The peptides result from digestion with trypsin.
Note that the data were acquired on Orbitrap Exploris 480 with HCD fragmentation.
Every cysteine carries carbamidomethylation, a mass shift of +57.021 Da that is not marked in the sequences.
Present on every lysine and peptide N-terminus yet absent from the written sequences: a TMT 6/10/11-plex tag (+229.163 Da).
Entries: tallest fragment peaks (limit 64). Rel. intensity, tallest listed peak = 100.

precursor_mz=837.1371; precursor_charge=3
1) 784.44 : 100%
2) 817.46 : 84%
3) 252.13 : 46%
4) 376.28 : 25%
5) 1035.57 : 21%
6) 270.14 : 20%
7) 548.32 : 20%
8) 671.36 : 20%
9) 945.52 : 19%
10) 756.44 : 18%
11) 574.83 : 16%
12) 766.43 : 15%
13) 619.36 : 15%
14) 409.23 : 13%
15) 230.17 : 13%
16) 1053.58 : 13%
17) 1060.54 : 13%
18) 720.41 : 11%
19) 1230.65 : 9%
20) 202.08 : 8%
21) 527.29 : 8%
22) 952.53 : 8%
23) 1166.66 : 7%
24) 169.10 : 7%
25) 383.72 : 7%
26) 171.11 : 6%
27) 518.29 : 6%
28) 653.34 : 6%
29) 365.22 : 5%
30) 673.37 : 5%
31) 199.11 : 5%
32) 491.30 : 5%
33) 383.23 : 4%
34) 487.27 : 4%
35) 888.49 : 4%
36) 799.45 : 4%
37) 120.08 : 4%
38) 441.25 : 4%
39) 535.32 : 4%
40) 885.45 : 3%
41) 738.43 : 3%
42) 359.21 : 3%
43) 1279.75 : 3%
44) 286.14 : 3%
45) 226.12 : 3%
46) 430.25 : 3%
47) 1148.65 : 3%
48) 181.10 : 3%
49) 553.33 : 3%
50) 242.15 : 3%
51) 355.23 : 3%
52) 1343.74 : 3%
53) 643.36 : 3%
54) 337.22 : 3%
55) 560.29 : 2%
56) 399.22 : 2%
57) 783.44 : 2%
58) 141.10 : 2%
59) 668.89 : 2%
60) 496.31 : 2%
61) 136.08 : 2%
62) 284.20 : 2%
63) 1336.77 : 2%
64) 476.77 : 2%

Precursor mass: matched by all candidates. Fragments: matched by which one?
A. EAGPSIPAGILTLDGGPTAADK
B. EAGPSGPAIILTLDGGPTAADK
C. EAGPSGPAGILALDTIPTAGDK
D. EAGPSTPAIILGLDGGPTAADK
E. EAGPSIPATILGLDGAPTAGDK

E fits best.

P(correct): 99%
Assignments:
| m/z | ion |
|---|---|
| 141.10 | int(PA-28) |
| 169.10 | int(PA) |
| 171.11 | int(LG) |
| 181.10 | int(PT-18) |
| 199.11 | int(PT) |
| 226.12 | int(AGP) |
| 230.17 | whole tag |
| 252.13 | int(PAT-18) |
| 270.14 | int(PAT) |
| 284.20 | int(ILG) |
| 286.14 | int(GLD) |
| 359.21 | b1 |
| 376.28 | y1 |
| 383.23 | int(IPAT) |
| 399.22 | int(LGLD) |
| 409.23 | y6^2 |
| 430.25 | b2 |
| 487.27 | b3 |
| 491.30 | y2 |
| 496.31 | int(PATIL) |
| 548.32 | y3 |
| 553.33 | int(PATILG) |
| 619.36 | y4 |
| 643.36 | a5 |
| 653.34 | b5-18 |
| 671.36 | b5 |
| 720.41 | y5 |
| 756.44 | a6 |
| 766.43 | b6-18 |
| 784.44 | b6 |
| 799.45 | y6-18 |
| 817.46 | y6 |
| 888.49 | y7 |
| 945.52 | y8 |
| 952.53 | b8 |
| 1035.57 | b9-18 |
| 1053.58 | b9 |
| 1060.54 | y9 |
| 1148.65 | b10-18 |
| 1166.66 | b10 |
| 1230.65 | y11 |
| 1279.75 | b11 |
| 1336.77 | b12 |
| 1343.74 | y12 |